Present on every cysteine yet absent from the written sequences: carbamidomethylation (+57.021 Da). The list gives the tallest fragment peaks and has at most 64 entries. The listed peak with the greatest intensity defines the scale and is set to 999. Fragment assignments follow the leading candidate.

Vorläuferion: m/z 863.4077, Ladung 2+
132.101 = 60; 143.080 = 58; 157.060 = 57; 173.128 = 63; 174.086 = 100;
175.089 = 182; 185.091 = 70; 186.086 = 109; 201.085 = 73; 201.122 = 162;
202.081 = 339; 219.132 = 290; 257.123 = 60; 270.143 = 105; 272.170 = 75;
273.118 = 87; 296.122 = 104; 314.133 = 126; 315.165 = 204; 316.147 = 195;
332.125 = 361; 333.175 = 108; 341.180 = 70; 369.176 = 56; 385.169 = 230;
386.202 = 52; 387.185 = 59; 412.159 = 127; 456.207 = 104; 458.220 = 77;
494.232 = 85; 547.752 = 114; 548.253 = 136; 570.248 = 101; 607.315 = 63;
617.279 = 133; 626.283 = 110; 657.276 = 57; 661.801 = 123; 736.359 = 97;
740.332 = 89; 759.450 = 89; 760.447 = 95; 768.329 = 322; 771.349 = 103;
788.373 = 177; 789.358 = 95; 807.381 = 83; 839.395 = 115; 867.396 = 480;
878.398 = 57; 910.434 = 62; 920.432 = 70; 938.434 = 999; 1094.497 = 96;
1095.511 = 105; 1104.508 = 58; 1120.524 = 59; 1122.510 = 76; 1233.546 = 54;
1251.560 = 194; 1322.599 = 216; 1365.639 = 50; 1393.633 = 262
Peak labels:
| m/z | ion |
|---|---|
| 132.101 | y1 |
| 143.080 | int. AA |
| 174.086 | int. NS-CO |
| 175.089 | a2 |
| 185.091 | int. PS |
| 186.086 | int. AN |
| 201.085 | int. AE |
| 201.122 | y2-H2O |
| 202.081 | int. NS |
| 219.132 | y2 |
| 257.123 | int. AAN |
| 273.118 | int. ANS |
| 296.122 | int. PSE-H2O |
| 314.133 | int. PSE |
| 315.165 | y3-H2O |
| 316.147 | y3-NH3 |
| 332.125 | b3 |
| 333.175 | y3 |
| 385.169 | int. APSE |
| 386.202 | y4-H2O |
| 387.185 | y4-NH3 |
| 456.207 | int. PSEAA |
| 458.220 | y5-NH3 |
| 570.248 | int. PSEAAN |
| 617.279 | b12-H2O 2+ |
| 626.283 | b12 2+ |
| 661.801 | b13 2+ |
| 740.332 | a7 |
| 768.329 | b7 |
| 771.349 | y8-NH3 |
| 788.373 | y8 |
| 867.396 | b8 |
| 910.434 | a9 |
| 920.432 | b9-H2O |
| 938.434 | b9 |
| 1104.508 | b11-H2O |
| 1122.510 | b11 |
| 1233.546 | b12-H2O |
| 1251.560 | b12 |
| 1322.599 | b13 |
| 1365.639 | a14 |
| 1393.633 | b14 |
Candidate: MAEIGEHVAPSEAANSL [confident]
Modifications: none; Molecular formula: C72H116N20O27S; Mass error: -1.8 ppm; Bond coverage: 10 of 16; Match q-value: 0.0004; Protein's organism: Homo sapiens; Measured neutral mass: 1724.801 Da; Cleavage: one end was not made by the enzyme

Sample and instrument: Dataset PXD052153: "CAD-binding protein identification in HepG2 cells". Sample from Homo sapiens. Sample conditions: strain: HepG2; material: cell lysate; genotype: stable expression of FLAG-tagged CAD; treatment: pull-down with bait FLAG-CAD; extract: anti-FLAG M2 affinity purification, on-bead tryptic digest. Enzyme used for proteolysis: trypsin. MS2 spectra: HCD, acquired on Q Exactive.